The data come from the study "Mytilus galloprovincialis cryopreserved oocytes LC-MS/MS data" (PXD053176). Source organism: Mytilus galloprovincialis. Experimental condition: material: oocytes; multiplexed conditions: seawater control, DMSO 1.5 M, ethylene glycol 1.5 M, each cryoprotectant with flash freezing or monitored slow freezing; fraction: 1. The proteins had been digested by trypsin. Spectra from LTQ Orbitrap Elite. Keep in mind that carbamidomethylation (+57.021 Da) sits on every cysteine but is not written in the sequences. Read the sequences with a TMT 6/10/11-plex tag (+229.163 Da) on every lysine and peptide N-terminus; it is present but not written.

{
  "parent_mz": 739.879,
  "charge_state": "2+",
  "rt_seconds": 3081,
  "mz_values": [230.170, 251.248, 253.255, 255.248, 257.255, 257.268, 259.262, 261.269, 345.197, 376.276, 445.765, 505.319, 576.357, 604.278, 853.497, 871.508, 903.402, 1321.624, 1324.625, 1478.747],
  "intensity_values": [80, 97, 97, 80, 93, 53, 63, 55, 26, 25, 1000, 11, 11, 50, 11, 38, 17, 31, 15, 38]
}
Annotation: 230.170 is intact tag, 345.197 is b1, 376.276 is y1, 505.319 is y2, 576.357 is y3, 604.278 is b4, 903.402 is b7, 1478.747 is prec
Candidate peptides:
* DSGDQGNAEK (confidence 90%)
Modified residues: only the fixed ones | Chemical formula: C54[13C]8H101N15[15N]2O24 | Calculated mass: 1477.7414 Da | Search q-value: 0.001 | Observed mass: 1477.743 Da | Residues the ladder does not order: S2-D4, Q5-N7